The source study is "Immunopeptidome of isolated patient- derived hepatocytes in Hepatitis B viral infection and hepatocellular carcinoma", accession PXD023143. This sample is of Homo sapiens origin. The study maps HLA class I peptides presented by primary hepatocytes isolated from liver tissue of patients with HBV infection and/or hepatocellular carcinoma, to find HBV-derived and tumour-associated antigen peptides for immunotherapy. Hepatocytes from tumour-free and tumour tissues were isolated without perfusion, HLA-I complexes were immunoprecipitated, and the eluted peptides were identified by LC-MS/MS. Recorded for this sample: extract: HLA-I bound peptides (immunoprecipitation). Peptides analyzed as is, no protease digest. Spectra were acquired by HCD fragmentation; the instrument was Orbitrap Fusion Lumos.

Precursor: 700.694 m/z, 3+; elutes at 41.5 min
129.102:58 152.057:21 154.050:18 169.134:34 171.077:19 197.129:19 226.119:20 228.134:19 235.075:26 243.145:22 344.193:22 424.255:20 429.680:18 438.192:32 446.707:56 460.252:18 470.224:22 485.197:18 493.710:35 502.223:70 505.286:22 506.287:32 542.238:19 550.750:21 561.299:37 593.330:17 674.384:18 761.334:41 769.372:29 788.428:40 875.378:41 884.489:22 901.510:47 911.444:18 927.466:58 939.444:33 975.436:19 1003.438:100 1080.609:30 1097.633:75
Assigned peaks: y4 (460.25), y5 (561.30), y6 (674.38), y7 (788.43), y8 (901.51), y10 (1097.63), b2 (235.08), b7 (761.33), b8 (875.38), b8^2+ (438.19), b9 (1003.44), b9^2+ (502.22), b10^2+ (550.75), y8-NH3 (884.49), y10-NH3 (1080.61), b2-CH4SO (171.08), b8-NH3^2+ (429.68), b9-CH4SO (939.44), b9-NH3^2+ (493.71), b10-NH3^2+ (542.24), int PV-CO (169.13), int PV (197.13), int QP (226.12), int LN (228.13), int NK (243.15), int TNK (344.19), int PVLN (424.26)
Possible peptides:
1. SM[+15.9949]ANRGQNQPVLNITNKQA [high]
Modifications: oxidation on M2; Molecular formula: C85H146N30O30S; Matched intensity: 70%; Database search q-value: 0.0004; Source protein: Carbamoyl-phosphate synthase [ammonia], mitochondrial (CPS1, P31327); Protein's organism: Homo sapiens; Measured neutral mass: 2099.060 Da